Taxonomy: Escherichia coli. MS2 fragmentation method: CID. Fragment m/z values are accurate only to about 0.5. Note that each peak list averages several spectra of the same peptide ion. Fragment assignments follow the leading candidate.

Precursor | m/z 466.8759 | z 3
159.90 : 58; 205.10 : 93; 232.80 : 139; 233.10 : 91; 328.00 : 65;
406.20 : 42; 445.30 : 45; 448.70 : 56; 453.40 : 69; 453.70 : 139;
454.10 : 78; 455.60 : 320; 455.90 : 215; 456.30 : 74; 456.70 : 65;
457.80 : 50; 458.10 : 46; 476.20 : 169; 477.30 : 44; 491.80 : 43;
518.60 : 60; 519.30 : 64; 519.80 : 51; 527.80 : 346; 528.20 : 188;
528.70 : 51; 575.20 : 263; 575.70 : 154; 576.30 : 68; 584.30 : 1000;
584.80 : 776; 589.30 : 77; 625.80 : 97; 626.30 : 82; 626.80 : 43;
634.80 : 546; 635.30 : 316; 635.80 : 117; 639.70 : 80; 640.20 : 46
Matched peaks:
527.80: y10++
635.30: y12++
455.60: b8++
584.30: b11++
626.30: y12-H2O++
575.20: b11-H2O++
Matches:
1. ENTEGEYSSLGGR, 0.90
Bonds covered: 4 of 12 | Protein: D-malate dehydrogenase [decarboxylating] (dmlA, P76251) | Organism: Escherichia coli | Stretches of unproven order: N2-T3, E4-S8, S9-G11, G12-R13